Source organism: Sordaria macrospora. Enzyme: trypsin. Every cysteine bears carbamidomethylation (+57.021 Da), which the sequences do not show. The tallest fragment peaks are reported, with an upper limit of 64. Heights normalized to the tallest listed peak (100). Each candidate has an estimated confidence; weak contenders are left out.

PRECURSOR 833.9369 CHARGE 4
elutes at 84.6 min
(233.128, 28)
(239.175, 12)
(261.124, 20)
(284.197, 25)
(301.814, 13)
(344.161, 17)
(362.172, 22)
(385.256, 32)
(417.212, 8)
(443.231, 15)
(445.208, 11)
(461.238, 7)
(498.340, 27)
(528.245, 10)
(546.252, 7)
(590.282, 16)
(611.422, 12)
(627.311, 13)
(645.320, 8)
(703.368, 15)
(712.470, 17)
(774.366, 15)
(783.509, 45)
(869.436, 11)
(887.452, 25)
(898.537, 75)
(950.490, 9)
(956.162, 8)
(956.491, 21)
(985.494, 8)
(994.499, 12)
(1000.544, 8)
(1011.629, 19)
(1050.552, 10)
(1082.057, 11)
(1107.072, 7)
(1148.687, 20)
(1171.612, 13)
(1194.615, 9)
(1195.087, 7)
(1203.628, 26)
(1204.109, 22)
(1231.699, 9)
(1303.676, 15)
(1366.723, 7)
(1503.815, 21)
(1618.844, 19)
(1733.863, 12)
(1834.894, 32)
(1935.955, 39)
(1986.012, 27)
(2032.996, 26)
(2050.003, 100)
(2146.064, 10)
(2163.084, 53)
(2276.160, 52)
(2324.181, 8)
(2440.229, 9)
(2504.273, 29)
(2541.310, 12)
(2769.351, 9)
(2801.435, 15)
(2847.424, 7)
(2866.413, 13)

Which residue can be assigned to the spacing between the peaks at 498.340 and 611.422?
That is a gap of 113.082, so it matches leucine or isoleucine (L/I) (residue mass 113.084).

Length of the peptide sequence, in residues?
The peptide has 30 residues.

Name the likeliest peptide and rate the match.
AVLPSPYTVELLNTTDDHAM(+15.99)HIDATILPLR
ID confidence: 99%

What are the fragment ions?
y18 (2050.003); y8 (898.537); y19 (2163.084); y20 (2276.160); y7 (783.509); y17 (1935.955); y16 (1834.894); y3 (385.256); y22 (2504.273); internal PY-CO (233.128); y18-CH4SO (1986.012); y4 (498.340); y18-NH3 (2032.996); b3 (284.197); internal PYT (362.172); y13 (1503.815); y10 (1148.687); internal PY (261.124); y14 (1618.844); y9 (1011.629); internal PYT-H2O (344.161); y6 (712.470); internal PYTVE (590.282); y25-CH4SO (2801.435); internal PYTVEL (703.368); y5 (611.422); y15 (1733.863); internal PSPY (445.208); y19++ (1082.057); y19-NH3 (2146.064); internal PSPYTV (645.320); internal PSPYT (546.252); internal PYTV (461.238); y25-H2O (2847.424)

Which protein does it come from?
Glycine amidinotransferase, mitochondrial (SMACR_06919, A0A8S8ZS72), residues 272 to 301.

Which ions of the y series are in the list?
y3, y4, y5, y6, y7, y8, y9, y10, y13, y14, y15, y16, y17, y18, y19, y20 and y22.

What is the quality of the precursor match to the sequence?
The expected m/z is 833.9353, making the error +1.9 ppm.